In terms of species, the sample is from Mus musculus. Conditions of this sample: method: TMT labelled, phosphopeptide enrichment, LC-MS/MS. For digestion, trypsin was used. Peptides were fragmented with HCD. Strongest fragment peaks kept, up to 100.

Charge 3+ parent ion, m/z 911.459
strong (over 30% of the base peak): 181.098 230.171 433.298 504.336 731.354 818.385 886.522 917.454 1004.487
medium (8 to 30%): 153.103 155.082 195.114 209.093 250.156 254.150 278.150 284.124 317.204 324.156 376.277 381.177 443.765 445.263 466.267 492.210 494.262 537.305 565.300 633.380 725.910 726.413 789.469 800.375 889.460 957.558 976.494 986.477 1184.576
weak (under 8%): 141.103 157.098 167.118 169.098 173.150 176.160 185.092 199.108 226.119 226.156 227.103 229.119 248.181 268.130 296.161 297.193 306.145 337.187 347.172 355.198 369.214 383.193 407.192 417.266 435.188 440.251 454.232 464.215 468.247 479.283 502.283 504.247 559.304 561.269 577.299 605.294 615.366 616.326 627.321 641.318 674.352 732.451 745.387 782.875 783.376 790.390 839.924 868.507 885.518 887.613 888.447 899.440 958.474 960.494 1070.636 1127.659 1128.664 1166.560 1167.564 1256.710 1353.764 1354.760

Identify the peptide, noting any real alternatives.
[+229.1629]-SQGGGDSVSPT[+79.9663]PPEGLAPGVEAGK[+229.1629]
Confidence in the match: 95%

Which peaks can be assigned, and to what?
internal AP-CO 141.10
internal PG 155.08
internal GV 157.10
internal PP-CO 167.12
internal AP 169.10
internal SP 185.09
internal PP 195.11
internal PE-CO 199.11
internal PE-H2O 209.09
internal APG 226.12
internal PE 227.10
internal VE 229.12
tag ion 230.17
internal PGV 254.15
internal PEG 284.12
internal PPE-H2O 306.15
b1+ 317.20
internal PPE 324.16
y1+ 376.28
internal PPEG 381.18
internal PGVE 383.19
a2+ 417.27
y2+ 433.30
y7++ 443.77
b2+ 445.26
internal PGVEA 454.23
internal PEGLA 468.25
y8++ 479.28
internal PPEGL 494.26
b3+ 502.28
y3+ 504.34
b4+ 559.30
internal PPEGLA 565.30
y4-H2O+ 615.37
b5+ 616.33
y4+ 633.38
y13++ 725.91
b6+ 731.35
y5+ 732.45
y6+ 789.47
a7+ 790.39
b7-H2O+ 800.38
b7+ 818.39
y7-H2O+ 868.51
y7+ 886.52
a8+ 889.46
b8-H2O+ 899.44
b8+ 917.45
y8+ 957.56
a9+ 976.49
b9-H2O+ 986.48
b9+ 1004.49
y9+ 1070.64
y10+ 1127.66
y10+ iso1 1128.66
b11-H3PO4+ 1184.58
y11+ 1256.71
y12+ 1353.76
y12+ iso1 1354.76

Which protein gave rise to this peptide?
Active breakpoint cluster region-related protein (Abr, Q5SSL4), residues 64 to 87.

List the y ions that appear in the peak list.
y1, y2, y3, y4, y5, y6, y7, y8, y9, y10, y11, y12 and y13.